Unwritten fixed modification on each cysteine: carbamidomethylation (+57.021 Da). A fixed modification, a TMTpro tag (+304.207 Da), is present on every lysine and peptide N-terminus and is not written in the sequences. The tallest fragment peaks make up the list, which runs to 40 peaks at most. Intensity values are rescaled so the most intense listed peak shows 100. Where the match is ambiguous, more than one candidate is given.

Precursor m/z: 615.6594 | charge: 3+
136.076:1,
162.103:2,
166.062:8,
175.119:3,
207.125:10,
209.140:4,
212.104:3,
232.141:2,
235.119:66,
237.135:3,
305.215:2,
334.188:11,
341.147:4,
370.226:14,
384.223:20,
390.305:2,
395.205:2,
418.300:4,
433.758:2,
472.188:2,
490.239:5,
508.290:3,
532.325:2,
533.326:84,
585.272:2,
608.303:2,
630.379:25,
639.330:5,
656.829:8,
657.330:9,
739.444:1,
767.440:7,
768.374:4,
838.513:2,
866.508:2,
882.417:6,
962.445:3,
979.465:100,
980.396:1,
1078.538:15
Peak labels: immonium Y = 136.076 | y1 = 175.119 | int(PH-CO) = 207.125 | int(HV-CO) = 209.140 | int(PN) = 212.104 | y2 = 232.141 | int(PH) = 235.119 | int(HV) = 237.135 | cleaved tag = 305.215 | int(PHV) = 334.188 | int(PNE) = 341.147 | b4²⁺ = 384.223 | a1 = 390.305 | y3 = 395.205 | b1 = 418.300 | b5²⁺ = 433.758 | int(PNEM) = 472.188 | y8²⁺ = 490.239 | y4 = 508.290 | b2 = 533.326 | int(PNEML) = 585.272 | y10²⁺ = 608.303 | b3 = 630.379 | y5 = 639.330 | y11²⁺ = 656.829 | y11²⁺ 13C = 657.330 | a4 = 739.444 | b4 = 767.440 | y6 = 768.374 | a5 = 838.513 | b5 = 866.508 | y7 = 882.417 | y8-NH3 = 962.445 | y8 = 979.465 | y9 = 1078.538
Likeliest peptide: IDPHVPNEMLYGR (99%)
PTMs: only the fixed ones
Elemental formula: C76[13C]7H130N20[15N]2O23S
Precursor mass error: -0.6 ppm
Matched intensity: 94%
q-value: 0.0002
Protein match: Glutathione S-transferase LANCL1 (Lancl1, O89112)
Observed mass: 1843.956 Da
Order not shown by the fragments: none

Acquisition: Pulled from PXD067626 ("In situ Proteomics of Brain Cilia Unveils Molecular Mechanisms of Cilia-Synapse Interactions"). organism=Mus musculus. Digestion was done with trypsin. Ions fragmented via HCD.